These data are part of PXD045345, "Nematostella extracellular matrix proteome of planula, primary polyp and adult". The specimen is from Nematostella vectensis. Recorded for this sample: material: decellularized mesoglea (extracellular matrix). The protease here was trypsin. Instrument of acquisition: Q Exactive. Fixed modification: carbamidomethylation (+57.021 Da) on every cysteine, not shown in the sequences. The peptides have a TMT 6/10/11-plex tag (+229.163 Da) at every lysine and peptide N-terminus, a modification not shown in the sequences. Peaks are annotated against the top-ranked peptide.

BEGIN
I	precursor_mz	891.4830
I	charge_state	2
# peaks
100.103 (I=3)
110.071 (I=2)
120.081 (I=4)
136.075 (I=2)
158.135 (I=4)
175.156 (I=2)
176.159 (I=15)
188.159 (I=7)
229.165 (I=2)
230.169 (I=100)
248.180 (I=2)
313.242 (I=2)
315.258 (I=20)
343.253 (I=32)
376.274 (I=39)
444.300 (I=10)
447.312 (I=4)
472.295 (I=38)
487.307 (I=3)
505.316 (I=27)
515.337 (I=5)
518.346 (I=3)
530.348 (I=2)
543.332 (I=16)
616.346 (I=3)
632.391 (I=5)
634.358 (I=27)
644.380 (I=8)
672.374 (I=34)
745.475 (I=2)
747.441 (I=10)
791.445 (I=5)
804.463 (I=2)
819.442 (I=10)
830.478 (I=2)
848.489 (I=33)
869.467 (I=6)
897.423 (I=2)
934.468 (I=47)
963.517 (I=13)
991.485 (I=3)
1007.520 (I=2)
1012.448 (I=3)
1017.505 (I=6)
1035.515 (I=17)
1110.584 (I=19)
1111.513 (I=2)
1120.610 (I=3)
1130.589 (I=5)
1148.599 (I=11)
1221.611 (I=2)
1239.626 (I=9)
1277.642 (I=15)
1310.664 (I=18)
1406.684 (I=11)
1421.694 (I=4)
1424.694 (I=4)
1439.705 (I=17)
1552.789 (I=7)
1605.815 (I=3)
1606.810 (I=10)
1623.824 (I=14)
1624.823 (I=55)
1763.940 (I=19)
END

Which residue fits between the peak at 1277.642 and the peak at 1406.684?
Measured gap 129.042 versus residue mass 129.043: a match to glutamate (E).

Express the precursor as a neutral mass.
From (m/z − 1.00728) × 2 we get 1780.951 Da.

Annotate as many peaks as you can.
230.169 -> whole tag; 934.468 -> b(6); 376.274 -> y(1); 472.295 -> b(2); 672.374 -> b(4); 848.489 -> y(5); 343.253 -> b(1); 505.316 -> y(2); 634.358 -> y(3); 315.258 -> a(1); 1110.584 -> y(7); 1310.664 -> y(9); 1035.515 -> b(7); 1439.705 -> y(10); 543.332 -> b(3); 1277.642 -> b(9); 963.517 -> y(6); 1148.599 -> b(8); 1406.684 -> b(10); 819.442 -> b(5); 747.441 -> y(4); 444.300 -> a(2); 1239.626 -> y(8); 644.380 -> a(4); 1017.505 -> b(7)-H2O; 515.337 -> a(3); 1130.589 -> b(8)-H2O; 791.445 -> a(5); 1421.694 -> y(10)-H2O; 120.081 -> imm F; 616.346 -> y(3)-H2O; 487.307 -> y(2)-H2O; 1120.610 -> a(8); 1007.520 -> a(7); 1221.611 -> y(8)-H2O; 830.478 -> y(5)-H2O

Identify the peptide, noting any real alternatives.
LEAEFDTIEEK
Reliability: 99%
Also possible: none in contention

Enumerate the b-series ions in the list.
b1, b2, b3, b4, b5, b6, b7, b8, b9 and b10.

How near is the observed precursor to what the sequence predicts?
Error +0.8 ppm vs. calculated m/z 891.4823.